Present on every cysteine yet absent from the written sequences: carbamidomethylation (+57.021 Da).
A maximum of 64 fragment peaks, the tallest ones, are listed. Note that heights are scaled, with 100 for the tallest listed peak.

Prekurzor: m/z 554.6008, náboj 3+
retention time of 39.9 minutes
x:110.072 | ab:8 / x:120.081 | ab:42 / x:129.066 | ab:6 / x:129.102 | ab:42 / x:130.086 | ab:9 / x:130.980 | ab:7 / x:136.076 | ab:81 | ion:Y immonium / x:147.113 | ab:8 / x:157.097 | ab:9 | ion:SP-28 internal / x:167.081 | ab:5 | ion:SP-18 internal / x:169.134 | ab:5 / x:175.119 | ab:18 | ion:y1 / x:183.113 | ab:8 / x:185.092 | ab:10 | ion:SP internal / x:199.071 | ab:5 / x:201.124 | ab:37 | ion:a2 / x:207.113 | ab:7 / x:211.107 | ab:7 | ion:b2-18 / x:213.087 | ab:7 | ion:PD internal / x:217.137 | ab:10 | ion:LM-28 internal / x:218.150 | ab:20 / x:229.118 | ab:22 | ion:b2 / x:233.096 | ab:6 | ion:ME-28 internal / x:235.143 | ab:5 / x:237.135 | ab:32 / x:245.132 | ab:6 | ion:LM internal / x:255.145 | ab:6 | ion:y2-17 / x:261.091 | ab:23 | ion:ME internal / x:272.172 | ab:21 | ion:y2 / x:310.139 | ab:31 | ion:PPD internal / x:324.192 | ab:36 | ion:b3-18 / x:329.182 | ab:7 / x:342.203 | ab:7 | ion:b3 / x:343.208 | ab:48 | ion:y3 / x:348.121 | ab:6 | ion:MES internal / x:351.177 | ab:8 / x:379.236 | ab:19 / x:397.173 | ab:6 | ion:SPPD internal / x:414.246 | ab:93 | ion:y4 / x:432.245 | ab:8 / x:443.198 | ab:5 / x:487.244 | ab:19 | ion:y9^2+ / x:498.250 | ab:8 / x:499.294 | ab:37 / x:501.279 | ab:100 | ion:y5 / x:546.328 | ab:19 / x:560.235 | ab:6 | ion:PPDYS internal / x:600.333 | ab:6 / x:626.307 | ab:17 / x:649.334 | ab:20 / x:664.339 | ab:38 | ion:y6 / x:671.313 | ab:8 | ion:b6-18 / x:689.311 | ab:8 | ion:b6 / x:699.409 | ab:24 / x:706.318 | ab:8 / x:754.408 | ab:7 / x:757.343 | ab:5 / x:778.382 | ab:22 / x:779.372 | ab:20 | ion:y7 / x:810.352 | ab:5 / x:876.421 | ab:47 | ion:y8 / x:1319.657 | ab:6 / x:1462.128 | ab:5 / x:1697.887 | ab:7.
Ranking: {"EVLMESPPDYSAAPR": "very strong, 99%"}
Modified residues: none
Precursor error: +2.3 ppm
Share of listed intensity explained: 62%
Bonds covered: 11 of 14
Protein: Surfactant protein C (SFTPC, P11686)
Protein positions: 7-21
Taxon: Homo sapiens
Measured neutral mass: 1660.781 Da
Stretches of unproven order: E1-V2, M4-S6

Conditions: Source organism: Homo sapiens. Peptides were produced with trypsin as the protease. Spectra were acquired by HCD fragmentation.